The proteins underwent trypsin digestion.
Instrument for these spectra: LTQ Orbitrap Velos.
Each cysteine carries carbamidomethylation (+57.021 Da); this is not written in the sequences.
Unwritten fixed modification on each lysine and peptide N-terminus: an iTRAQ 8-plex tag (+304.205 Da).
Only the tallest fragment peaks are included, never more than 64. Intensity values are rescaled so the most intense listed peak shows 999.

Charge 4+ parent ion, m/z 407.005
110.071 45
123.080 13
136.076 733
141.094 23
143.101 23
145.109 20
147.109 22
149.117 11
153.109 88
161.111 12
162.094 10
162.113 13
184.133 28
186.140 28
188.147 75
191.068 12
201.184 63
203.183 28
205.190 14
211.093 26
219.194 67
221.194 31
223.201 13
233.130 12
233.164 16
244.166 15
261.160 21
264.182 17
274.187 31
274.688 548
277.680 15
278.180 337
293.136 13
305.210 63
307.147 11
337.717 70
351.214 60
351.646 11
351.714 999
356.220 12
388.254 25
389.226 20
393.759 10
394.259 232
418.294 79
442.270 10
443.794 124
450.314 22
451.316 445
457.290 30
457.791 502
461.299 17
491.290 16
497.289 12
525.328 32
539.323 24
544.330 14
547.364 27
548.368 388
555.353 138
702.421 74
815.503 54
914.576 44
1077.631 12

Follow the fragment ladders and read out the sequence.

The precursor m/z of 407.005 at charge 4+ translates to a neutral mass of 1623.991 Da.

Reading the b ions from the N-terminus, with a proton (1.007) as the start:
b1 418.294: +417.287 = L/I with the terminal +304.21
b2 555.353: +137.059 = H
b3 702.421: +147.068 = F
b4 815.503: +113.082 = L/I
b5 914.576: +99.073 = V
b6 1077.631: +163.055 = Y
Taking water and the last b ion from MH+ leaves 529.36 = a gap consistent with K(+304.21) + P

That gives LHFLVY[529.36]; these steps do not settle the rest. Read L as L or I.

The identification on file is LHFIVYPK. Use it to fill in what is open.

529.36: PK(itraq8), 529.353 by calculation
Peptide mass: 1623.996 Da (calculated).

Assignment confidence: 0.99
Peak assignments:
  110.071 imm(H)
  136.076 imm(Y)
  233.164 internal FI-CO
  261.160 internal FI
  274.688 y2²⁺
  278.180 b2²⁺
  305.210 cleaved tag
  351.714 b3²⁺
  356.220 y3²⁺
  418.294 b1
  451.316 y1
  457.791 b5²⁺
  539.323 b6²⁺
  548.368 y2
  555.353 b2
  702.421 b3
  815.503 b4
  914.576 b5
  1077.631 b6